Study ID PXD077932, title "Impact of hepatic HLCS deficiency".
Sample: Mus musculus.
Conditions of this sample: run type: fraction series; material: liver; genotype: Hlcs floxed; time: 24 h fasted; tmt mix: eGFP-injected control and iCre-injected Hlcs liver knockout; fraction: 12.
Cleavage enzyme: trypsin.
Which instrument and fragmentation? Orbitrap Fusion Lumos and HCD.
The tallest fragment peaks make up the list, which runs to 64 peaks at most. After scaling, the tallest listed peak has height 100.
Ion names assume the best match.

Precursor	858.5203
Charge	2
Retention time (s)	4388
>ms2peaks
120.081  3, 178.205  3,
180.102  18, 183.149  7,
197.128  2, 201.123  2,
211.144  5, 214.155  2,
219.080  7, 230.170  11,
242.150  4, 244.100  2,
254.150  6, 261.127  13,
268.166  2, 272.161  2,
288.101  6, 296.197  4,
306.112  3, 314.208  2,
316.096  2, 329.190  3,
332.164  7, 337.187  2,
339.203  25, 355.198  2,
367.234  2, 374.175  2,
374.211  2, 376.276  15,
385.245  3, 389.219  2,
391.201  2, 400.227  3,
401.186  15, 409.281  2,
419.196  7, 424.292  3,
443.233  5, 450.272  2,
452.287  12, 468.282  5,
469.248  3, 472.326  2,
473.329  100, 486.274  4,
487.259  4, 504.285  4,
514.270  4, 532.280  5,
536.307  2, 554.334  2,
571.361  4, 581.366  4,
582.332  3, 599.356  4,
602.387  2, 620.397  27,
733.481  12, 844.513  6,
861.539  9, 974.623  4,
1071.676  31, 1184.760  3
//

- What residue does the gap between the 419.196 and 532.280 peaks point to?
  Gap 113.084: leucine or isoleucine (L/I), residue mass 113.084.

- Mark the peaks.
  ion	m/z
y1 +K(+229.16)	376.28
y2 +P	473.33
y3 +F	620.40
y4 +L	733.48
y5 +Q	861.54
y6 +I	974.62
y7 +P	1071.68
y8 +L	1184.76
b2 +LM(+15.99)	261.13
b3 +A	332.16
b4 +S	419.20
b5 +L	532.28
y3-18	602.39
y5-17	844.51
b2-64	197.13
b3-64	268.17
b4-64	355.20
b4-18	401.19
b5-64	468.28
b5-18	514.27
b6-64	581.37
a4	391.20
a5	504.29
LP-28 internal	183.15
SL internal	201.12
LP internal	211.14
IQ-28 internal	214.16
M(+15.99)A internal	219.08
IQ internal	242.15
ASL-18 internal	254.15
ASL internal	272.16
M(+15.99)AS-18 internal	288.10
SLL-18 internal	296.20
M(+15.99)AS internal	306.11
SLL internal	314.21
PIQ internal	339.20
ASLL internal	385.25
QLF internal	389.22
LPIQ internal	452.29
QLFP internal	486.27
PIQLF internal	599.36
Imm-F	120.08
cleaved tag	230.17

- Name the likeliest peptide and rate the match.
  * LM(+15.99)ASLLPIQLFPK(+229.16), 99%